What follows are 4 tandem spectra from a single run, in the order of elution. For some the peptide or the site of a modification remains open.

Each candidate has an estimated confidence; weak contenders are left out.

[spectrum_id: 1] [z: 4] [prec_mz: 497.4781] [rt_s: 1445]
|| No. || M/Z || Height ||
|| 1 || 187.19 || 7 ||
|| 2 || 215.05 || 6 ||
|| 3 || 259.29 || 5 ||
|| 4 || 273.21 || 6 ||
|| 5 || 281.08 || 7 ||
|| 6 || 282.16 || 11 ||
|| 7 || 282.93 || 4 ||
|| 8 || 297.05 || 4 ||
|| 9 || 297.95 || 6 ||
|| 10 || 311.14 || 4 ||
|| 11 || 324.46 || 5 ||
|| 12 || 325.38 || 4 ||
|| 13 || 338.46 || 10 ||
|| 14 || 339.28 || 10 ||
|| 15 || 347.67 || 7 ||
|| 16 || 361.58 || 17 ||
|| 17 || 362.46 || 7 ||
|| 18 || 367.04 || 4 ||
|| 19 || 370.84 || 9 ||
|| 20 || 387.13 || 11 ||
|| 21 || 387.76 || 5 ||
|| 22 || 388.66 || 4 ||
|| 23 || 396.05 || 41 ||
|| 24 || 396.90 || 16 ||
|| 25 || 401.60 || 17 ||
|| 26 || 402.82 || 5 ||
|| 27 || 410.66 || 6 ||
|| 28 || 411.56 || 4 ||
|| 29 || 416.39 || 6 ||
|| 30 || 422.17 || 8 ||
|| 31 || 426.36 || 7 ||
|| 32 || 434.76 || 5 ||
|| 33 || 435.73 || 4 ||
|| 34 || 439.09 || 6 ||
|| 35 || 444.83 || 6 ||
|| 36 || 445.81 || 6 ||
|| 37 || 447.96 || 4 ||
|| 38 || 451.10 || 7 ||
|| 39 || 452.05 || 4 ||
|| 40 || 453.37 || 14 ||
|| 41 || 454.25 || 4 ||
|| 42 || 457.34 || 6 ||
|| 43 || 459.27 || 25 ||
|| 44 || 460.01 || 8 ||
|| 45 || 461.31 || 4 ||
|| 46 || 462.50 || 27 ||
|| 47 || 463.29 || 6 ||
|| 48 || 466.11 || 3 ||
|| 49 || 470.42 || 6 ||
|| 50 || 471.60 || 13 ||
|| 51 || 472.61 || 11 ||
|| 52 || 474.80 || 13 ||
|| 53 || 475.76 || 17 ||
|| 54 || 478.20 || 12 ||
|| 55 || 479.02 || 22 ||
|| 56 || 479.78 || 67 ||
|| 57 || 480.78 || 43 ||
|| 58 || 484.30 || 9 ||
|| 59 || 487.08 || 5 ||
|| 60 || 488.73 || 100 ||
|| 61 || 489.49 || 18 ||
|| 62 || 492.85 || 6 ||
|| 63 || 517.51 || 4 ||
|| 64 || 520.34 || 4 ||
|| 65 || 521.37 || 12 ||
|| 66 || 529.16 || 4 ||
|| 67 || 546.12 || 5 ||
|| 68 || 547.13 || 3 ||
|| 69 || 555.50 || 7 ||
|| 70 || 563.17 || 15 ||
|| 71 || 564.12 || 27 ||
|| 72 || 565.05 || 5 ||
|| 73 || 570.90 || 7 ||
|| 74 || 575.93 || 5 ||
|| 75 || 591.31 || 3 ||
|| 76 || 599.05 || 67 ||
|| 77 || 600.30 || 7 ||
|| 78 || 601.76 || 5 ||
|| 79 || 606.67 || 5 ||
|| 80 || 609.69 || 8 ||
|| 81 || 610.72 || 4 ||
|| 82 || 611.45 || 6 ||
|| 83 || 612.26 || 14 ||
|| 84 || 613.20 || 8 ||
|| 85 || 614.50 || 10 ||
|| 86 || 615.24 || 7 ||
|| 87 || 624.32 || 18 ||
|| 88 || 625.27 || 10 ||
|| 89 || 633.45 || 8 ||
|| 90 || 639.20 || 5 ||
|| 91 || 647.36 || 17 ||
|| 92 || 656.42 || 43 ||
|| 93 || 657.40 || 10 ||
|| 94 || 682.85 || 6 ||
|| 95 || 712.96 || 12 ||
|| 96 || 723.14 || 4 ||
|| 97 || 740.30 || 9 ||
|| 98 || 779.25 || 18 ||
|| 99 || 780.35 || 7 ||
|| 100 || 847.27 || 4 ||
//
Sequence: C(cam)HAGHLN(deam)GVYHQGGTYSK
Probability correct: 0.98
Theoretical neutral mass: 1985.8802 Da
Error: +1.5 ppm
Intensity explained: 25%
Backbone bonds with an ion: 7 of 17
Neutral mass: 1985.883 Da
Residues whose order the peaks leave open: C1-H2, A3-H5, G8-H11, G13-S17
Ion assignments: 282.16 is b_5^2; 370.84 is y_7^2 or b_10^3; 396.05 is b_7^2; 475.76 is y_13^3; 563.17 is b_5; 564.12 is y_16^3; 599.05 is y_11^2; 612.26 is y_6; 614.50 is b_17^3; 624.32 is b_11^2; 656.42 is y_12^2; 712.96 is y_13^2; 740.30 is y_7

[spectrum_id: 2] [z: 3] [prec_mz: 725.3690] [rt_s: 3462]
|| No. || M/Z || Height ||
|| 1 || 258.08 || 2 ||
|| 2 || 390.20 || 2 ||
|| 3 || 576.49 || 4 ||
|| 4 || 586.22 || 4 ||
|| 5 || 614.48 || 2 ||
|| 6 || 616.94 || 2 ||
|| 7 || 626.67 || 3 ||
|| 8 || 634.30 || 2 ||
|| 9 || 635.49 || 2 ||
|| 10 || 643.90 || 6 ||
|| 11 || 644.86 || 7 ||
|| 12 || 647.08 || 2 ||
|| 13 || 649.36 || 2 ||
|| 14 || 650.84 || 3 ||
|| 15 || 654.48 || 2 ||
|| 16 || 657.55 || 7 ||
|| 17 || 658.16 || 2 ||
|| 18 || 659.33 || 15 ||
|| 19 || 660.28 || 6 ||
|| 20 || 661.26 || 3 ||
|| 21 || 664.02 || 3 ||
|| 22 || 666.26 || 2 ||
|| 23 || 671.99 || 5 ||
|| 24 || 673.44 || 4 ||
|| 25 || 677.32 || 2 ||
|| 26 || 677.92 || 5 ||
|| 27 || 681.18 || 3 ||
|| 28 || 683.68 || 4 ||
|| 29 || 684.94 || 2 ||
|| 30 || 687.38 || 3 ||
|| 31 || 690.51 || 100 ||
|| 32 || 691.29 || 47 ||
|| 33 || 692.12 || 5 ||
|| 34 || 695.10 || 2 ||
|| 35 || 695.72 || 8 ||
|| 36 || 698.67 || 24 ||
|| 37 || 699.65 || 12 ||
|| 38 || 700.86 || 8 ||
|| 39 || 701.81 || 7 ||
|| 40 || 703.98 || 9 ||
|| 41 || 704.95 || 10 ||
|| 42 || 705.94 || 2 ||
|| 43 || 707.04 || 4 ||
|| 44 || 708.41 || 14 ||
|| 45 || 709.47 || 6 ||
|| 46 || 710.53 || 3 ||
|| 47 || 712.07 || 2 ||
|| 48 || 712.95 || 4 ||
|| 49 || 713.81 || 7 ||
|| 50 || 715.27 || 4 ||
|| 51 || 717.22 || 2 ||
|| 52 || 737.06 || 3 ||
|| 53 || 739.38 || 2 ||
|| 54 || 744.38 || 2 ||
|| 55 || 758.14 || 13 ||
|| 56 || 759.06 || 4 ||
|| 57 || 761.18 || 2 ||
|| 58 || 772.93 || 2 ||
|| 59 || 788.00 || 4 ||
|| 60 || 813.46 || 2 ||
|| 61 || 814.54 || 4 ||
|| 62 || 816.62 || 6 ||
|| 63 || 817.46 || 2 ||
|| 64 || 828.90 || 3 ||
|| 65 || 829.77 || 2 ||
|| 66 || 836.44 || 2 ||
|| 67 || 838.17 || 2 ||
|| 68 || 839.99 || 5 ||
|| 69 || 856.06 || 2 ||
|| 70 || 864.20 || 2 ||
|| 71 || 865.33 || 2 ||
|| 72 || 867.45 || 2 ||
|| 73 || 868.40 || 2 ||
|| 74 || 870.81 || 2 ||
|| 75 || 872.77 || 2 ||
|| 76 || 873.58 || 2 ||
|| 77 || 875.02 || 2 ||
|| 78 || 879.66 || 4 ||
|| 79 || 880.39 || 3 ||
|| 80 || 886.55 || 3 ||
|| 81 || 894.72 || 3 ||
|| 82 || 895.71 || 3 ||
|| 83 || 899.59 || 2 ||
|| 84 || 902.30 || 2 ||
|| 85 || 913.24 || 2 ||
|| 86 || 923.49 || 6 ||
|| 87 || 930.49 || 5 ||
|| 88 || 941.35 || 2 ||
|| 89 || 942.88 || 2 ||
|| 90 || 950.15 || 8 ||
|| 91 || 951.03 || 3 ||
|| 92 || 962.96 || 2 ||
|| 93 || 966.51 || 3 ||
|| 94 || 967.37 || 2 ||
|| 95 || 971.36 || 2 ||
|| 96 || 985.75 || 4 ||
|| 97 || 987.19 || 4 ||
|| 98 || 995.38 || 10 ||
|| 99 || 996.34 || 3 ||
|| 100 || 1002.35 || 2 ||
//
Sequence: unknown
Neutral mass: 2173.085 Da

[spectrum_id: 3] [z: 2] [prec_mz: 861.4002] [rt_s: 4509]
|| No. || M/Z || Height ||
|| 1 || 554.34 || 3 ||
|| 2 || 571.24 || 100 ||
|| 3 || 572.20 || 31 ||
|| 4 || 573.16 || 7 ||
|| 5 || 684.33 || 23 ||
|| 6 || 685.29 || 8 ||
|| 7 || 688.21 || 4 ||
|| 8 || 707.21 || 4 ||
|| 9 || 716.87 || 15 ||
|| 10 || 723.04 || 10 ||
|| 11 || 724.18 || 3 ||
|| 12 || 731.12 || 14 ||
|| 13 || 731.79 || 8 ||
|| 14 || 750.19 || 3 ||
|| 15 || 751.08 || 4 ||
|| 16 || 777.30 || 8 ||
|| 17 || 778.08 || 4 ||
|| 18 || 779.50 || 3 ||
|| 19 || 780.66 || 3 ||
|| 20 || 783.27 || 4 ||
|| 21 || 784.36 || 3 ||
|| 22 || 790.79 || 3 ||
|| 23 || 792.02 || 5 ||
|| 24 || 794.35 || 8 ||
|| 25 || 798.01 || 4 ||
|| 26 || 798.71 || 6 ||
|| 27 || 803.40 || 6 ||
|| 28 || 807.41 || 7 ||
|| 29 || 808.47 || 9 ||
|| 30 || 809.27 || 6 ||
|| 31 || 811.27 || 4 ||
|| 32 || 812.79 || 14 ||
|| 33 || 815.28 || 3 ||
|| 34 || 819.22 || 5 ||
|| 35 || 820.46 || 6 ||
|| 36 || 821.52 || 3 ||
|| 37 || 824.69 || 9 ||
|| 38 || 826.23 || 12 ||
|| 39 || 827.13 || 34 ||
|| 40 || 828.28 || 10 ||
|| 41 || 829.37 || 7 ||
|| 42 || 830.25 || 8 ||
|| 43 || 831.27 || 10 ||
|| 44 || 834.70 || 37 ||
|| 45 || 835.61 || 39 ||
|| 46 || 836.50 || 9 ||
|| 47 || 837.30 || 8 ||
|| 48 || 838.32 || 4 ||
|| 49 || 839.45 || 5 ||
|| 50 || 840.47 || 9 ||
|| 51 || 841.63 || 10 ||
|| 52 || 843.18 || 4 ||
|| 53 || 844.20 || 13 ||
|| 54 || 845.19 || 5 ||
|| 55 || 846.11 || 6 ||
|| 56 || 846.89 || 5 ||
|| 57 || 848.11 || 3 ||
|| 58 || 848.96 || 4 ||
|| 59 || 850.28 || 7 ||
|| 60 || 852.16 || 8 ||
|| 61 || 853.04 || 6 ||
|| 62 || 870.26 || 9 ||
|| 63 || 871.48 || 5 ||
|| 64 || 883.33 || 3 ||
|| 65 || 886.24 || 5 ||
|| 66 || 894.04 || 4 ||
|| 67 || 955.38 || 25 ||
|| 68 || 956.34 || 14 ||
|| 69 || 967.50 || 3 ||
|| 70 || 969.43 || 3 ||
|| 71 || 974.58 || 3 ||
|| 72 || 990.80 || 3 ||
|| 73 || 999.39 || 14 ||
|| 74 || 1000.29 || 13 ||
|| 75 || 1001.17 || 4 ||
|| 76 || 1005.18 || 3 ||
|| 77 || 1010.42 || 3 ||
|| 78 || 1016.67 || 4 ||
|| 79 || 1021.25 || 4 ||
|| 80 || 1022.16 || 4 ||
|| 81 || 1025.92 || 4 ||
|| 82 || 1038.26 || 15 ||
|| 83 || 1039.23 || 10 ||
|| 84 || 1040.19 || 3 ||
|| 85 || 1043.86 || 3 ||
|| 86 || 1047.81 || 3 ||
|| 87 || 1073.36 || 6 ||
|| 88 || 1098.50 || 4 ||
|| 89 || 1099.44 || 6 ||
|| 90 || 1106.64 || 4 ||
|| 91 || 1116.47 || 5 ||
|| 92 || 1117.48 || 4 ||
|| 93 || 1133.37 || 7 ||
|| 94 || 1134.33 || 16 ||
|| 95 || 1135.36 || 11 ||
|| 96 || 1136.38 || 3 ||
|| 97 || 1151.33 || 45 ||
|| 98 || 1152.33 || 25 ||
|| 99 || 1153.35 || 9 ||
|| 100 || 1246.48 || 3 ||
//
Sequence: NSN(deam)C(cam)FVEWIPNNVK
Probability correct: 0.20
Could also be: N(deam)SNC(cam)FVEWIPNNVK (0.10)
The doubt is over which residue is modified.
Neutral mass: 1720.786 Da
Ion assignments (top candidate): 571.24 is y_5; 572.20 is y_5+i; 684.33 is y_6; 685.29 is y_6+i; 723.04 is b_6; 724.18 is b_6+i; 852.16 is b_7; 870.26 is y_7; 999.39 is y_8; 1021.25 is b_8-NH3; 1038.26 is b_8; 1039.23 is b_8+i; 1098.50 is y_9; 1133.37 is b_9-H2O; 1134.33 is b_9-NH3; 1135.36 is b_9-NH3+i; 1151.33 is b_9; 1152.33 is b_9+i

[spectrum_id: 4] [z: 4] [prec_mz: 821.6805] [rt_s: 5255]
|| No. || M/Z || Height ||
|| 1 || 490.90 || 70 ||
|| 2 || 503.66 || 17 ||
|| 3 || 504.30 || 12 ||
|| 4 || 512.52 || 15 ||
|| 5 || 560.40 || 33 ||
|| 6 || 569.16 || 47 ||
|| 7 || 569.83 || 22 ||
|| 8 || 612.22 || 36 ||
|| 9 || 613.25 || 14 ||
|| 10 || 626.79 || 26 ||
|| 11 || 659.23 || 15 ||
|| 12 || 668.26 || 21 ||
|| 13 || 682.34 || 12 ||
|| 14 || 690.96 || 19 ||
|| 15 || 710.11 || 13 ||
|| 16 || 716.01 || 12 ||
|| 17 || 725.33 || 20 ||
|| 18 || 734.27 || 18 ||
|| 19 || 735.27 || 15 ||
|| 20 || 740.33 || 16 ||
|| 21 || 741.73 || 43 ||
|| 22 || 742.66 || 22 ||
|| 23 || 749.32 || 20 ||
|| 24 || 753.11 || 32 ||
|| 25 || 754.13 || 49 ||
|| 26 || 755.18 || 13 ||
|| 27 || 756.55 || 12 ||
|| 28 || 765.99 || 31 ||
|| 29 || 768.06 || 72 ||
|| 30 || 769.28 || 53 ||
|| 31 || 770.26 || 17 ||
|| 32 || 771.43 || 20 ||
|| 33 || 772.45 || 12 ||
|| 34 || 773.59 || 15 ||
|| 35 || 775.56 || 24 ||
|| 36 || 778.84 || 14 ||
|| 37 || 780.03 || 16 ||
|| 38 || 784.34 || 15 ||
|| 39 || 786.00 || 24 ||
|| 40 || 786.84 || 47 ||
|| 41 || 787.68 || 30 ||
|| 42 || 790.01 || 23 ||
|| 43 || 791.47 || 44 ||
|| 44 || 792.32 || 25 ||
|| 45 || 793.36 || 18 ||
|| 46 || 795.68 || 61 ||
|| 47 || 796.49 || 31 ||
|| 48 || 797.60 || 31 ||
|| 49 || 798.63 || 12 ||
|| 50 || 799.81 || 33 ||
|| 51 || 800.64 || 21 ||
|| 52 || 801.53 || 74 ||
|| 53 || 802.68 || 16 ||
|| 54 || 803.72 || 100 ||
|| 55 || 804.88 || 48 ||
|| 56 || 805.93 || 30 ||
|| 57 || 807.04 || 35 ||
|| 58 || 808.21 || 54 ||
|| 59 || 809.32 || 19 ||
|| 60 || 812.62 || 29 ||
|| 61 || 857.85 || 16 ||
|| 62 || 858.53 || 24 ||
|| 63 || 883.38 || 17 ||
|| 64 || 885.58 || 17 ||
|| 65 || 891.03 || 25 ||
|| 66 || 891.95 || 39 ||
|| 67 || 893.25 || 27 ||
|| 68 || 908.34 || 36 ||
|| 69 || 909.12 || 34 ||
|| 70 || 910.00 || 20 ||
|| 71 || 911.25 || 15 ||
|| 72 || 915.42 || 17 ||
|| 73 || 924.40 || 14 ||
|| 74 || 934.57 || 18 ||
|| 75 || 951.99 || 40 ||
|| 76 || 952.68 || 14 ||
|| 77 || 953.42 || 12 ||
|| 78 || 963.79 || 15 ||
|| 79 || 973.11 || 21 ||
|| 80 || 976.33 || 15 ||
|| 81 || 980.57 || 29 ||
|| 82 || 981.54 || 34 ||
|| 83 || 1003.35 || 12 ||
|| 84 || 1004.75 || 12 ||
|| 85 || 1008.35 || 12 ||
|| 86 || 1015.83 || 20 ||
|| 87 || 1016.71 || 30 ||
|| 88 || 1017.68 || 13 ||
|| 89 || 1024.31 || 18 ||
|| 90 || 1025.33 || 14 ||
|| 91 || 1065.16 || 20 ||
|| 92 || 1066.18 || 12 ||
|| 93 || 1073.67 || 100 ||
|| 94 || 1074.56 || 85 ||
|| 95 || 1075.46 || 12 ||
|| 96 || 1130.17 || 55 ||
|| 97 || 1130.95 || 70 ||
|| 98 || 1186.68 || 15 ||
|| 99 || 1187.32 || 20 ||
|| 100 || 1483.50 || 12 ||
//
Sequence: IRVENPN(deam)SLLDQSTALLTLWVDREGENAK isolated at M+1
Probability correct: 0.70
Neutral mass: 3282.693 Da (M+1 peak)
Ion assignments: 612.22 is b_5; 613.25 is b_5+i; 626.79 is b_11^2; 690.96 is b_12^2; 765.99 is y_13^2; 791.47 is y_21^3; 908.34 is y_16^2; 951.99 is y_17^2; 1073.67 is y_19^2; 1130.17 is y_20^2

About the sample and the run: Proteolytic enzyme: trypsin. The spectra were recorded with CID fragmentation. The fragment scans are low resolution (about ±0.5 m/z).